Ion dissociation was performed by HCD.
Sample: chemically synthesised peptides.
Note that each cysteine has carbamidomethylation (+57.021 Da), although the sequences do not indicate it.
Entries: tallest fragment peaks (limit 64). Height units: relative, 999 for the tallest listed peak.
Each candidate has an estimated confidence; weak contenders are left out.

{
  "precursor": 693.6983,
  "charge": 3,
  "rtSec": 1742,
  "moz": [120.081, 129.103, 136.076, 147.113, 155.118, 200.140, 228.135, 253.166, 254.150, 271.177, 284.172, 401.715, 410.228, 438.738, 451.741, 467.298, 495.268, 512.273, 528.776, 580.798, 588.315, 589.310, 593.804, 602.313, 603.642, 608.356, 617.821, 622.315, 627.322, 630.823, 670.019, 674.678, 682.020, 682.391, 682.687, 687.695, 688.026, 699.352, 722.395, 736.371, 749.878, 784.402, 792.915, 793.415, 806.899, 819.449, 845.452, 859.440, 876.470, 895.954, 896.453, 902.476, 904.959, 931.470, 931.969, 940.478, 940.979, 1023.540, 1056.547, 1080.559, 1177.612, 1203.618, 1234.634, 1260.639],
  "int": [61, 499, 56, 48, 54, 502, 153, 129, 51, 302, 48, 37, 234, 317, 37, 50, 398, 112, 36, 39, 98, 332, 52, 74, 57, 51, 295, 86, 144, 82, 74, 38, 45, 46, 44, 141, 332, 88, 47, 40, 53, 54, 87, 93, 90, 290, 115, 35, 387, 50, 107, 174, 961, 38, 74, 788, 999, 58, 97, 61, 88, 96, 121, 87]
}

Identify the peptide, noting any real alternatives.
AKAPVNTYGPGFGPNLPNHK
Estimated confidence: 0.99

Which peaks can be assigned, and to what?
120.081 F immonium
129.103 y1-H2O+
136.076 Y immonium
147.113 y1+
200.140 b2+
228.135 internal NL
253.166 b3-H2O+
254.150 b3-NH3+
271.177 b3+
284.172 y2+
401.715 y7-NH3++
410.228 y7++
438.738 y8++
451.741 b9++
467.298 b5+
495.268 y4+
512.273 y9++
528.776 b11++
580.798 y11-NH3++
589.310 y11++
593.804 b12-NH3++
602.313 b12++
603.642 y17+++
608.356 y5+
617.821 y12++
622.315 b13-NH3++
627.322 y18+++
630.823 b13++
670.019 y19+++
682.391 b7+
687.695 prec-H2O+++
688.026 prec-NH3+++
699.352 y13++
722.395 y6+
736.371 b15++
749.878 y14++
784.402 b16-NH3++
792.915 b16++
793.415 b16++ 13C
806.899 y15++
819.449 y7+
845.452 b8+
859.440 y8-NH3+
876.470 y8+
895.954 y17-H2O++
896.453 y17-NH3++
902.476 b9+
904.959 y17++
931.470 y18-H2O++
931.969 y18-NH3++
940.478 y18++
940.979 y18++ 13C
1023.540 y9+
1056.547 b11+
1080.559 y10+
1177.612 y11+
1203.618 b12+
1234.634 y12+
1260.639 b13+